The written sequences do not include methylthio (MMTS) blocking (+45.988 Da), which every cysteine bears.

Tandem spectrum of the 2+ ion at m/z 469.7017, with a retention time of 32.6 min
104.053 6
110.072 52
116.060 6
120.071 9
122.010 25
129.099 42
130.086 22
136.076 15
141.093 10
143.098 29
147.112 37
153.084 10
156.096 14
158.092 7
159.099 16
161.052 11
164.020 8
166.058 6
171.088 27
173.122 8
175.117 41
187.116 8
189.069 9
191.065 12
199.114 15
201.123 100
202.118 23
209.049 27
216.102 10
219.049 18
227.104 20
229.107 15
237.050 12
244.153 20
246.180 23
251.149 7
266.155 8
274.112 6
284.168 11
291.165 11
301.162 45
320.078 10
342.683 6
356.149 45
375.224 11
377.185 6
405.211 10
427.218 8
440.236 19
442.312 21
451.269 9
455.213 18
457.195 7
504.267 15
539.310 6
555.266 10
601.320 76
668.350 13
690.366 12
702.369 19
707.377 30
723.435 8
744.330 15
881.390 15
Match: CSTPEEVK
Confidence: near certain, 99%
Modifications: only the fixed ones | Cleavages seen: 6 of 7 | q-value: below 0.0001 | Species: Gallus gallus | Observed mass: 937.389 Da
What each peak is: 601.320 is y5, 301.162 is y5++, 147.112 is y1, 122.010 is a1, 246.180 is y2, 130.086 is y1-NH3, 702.369 is y6, 455.213 is int PEEV, 504.267 is y4, 375.224 is y3, 320.078 is b3-H2O, 457.195 is int TPEE, 342.683 is y6-H2O++

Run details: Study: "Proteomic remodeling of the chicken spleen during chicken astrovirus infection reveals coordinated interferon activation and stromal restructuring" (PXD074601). The sample was prepared from Gallus gallus. The sample: strain: specific-pathogen-free White Leghorn; material: spleen; time: 4 days post-infection. The digestion used trypsin. Instrument = Q Exactive.